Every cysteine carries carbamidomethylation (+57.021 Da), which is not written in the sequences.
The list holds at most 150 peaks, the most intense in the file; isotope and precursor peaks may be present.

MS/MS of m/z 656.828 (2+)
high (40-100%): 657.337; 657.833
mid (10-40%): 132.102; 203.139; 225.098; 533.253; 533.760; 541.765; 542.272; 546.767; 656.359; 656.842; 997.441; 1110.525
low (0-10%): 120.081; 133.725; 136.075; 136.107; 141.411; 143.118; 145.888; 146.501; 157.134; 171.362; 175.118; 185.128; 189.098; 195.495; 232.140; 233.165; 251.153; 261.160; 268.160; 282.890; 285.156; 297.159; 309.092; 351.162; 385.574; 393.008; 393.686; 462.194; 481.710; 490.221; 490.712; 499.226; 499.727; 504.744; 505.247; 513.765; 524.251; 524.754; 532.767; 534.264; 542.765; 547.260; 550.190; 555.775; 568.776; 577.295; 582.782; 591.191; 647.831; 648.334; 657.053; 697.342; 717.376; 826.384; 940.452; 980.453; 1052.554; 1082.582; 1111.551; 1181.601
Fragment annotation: 132.102 is y1, 203.139 is y2, 225.098 is b2, 697.342 is b5, 826.384 is b6, 940.452 is b7, 997.441 is b8, 499.226 is b8 2+, 1110.525 is b9, 555.775 is b9 2+, 1181.601 is b10, 185.128 is y2-H2O, 462.194 is b7-NH3 2+, 980.453 is b8-NH3, 490.221 is b8-H2O 2+, 490.712 is b8-NH3 2+, 546.767 is b9-H2O 2+, 547.260 is b9-NH3 2+, 582.782 is b10-NH3 2+, 647.831 is precursor-H2O 2+, 656.842 is precursor 2+, 285.156 is int. NGL, 499.727 is b8 2+ isotope, 648.334 is precursor-H2O 2+ isotope
Leading candidate: SHTK[+114.0429]EENGLAL
ID confidence: 99%
Mods: a diglycine remnant of ubiquitin on K4
Calculated monoisotopic mass: 1311.6419 Da
Bond coverage: 7 of 10
Protein match: Urokinase-type plasminogen activator (PLAU, P00749)
Protein positions: 421-431
Organism: Homo sapiens
Stretches of unproven order: S1-H2, T3-E5

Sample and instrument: organism=Homo sapiens. Experimental condition: material: kidney cells; treatment: proteasome inhibitor MG132; dose: 1 mM; time: 16 hours; medium: SILAC DMEM with 10% dialyzed fetal bovine serum; extract: K-ε-GG ubiquitin remnant peptide enrichment; method: SILAC (heavy Arg10/Lys6 vs light), Orbitrap Elite; silac mix: ASB11 overexpression (heavy) vs empty vector (light). The digest was prepared with trypsin. Fragmentation by HCD.